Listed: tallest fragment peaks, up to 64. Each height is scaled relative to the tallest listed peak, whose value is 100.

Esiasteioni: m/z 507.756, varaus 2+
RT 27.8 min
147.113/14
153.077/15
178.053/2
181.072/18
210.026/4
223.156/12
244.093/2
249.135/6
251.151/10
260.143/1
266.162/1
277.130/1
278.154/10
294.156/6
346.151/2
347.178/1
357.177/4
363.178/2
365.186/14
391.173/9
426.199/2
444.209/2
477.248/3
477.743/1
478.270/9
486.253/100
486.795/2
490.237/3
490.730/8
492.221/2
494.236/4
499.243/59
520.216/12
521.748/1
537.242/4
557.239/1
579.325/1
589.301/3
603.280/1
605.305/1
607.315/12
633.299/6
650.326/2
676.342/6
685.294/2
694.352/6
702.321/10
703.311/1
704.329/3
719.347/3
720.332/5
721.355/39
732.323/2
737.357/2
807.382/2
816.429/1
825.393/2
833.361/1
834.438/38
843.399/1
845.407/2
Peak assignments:
  147.113 y1
  278.154 y2
  365.186 y3
  478.270 y4
  607.315 y5
  721.355 y6
  834.438 y7
  181.072 b1
  294.156 b2
  537.242 b4
  650.326 b5
  737.357 b6
  260.143 y2-H2O
  347.178 y3-H2O
  589.301 y5-H2O
  704.329 y6-NH3
  816.429 y7-H2O
  391.173 b3-NH3
  520.216 b4-NH3
  633.299 b5-NH3
  719.347 b6-H2O
  720.332 b6-NH3
  153.077 a1
  266.162 a2
  499.243 precursor-NH3++
  244.093 int NE
  357.177 int INE
  444.209 int NELS
Candidate: (+43.01)-HINELSMK, probability 0.90
Mods: carbamylation on the N-terminus | Chemical formula: C42H71N13O14S | Calculated monoisotopic mass: 1013.4964 Da | Matched intensity: 59% | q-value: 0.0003 | Precursor neutral mass: 1013.497 Da | Residues the ladder does not order: none

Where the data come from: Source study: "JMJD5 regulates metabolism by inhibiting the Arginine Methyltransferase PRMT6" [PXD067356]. Species in the dataset: Homo sapiens and Mus musculus. Recorded for this sample: genotype: JMJD5 catalytically dead mutant. The sample was digested using trypsin. The measurements used Orbitrap Fusion Lumos as the mass spectrometer and HCD for fragmentation.